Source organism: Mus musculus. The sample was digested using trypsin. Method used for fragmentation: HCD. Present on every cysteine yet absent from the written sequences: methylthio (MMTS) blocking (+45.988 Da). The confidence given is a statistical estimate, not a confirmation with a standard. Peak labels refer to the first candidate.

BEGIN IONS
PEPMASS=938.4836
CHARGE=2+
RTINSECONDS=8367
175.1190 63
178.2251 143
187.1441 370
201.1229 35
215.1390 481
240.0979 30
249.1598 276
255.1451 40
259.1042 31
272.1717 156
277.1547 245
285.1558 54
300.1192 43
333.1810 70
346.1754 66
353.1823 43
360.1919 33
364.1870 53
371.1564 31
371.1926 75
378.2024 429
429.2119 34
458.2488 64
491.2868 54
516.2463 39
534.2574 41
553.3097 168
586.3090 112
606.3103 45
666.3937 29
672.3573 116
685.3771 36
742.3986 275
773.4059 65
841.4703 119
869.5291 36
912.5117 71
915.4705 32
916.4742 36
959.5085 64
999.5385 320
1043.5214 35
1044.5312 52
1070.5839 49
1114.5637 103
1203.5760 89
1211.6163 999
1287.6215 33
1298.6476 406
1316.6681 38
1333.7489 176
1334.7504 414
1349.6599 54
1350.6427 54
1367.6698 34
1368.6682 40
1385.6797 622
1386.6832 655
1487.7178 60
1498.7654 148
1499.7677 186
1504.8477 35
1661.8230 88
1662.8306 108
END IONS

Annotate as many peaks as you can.
y1	175.1190
a2	187.1441
internal LS	201.1229
b2	215.1390
internal IY-CO	249.1598
y2-NH3	255.1451
y2	272.1717
internal IY	277.1547
internal GVQ	285.1558
internal SPD	300.1192
internal YLS-H2O	346.1754
b3-H2O	360.1919
internal YLS	364.1870
internal PDSA	371.1564
b3	378.2024
y3	458.2488
b4	491.2868
y4	586.3090
y11++	606.3103
y5	685.3771
y6	742.3986
y7	841.4703
y8	912.5117
y9	999.5385
y10	1114.5637
y11	1211.6163
y12	1298.6476
y13-H2O	1367.6698
y13-H2O iso1	1368.6682
y13	1385.6797
y13 iso1	1386.6832
y14	1498.7654
y14 iso1	1499.7677
y15	1661.8230
y15 iso1	1662.8306

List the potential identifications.
TIYLSSPDSAVGVQWPR
Conf.: 0.99

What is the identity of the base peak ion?
The annotation at m/z 1211.6163 is y11, which stands for the last 11 residues (PDSAVGVQWPR), charge 1+.

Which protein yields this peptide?
Inactive tyrosine-protein kinase PRAG1 (Prag1, Q571I4), residues 467 to 483.

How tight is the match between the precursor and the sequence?
The computed m/z is 938.4836; the error is therefore 0.0 ppm.

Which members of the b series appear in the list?
b2, b3 and b4.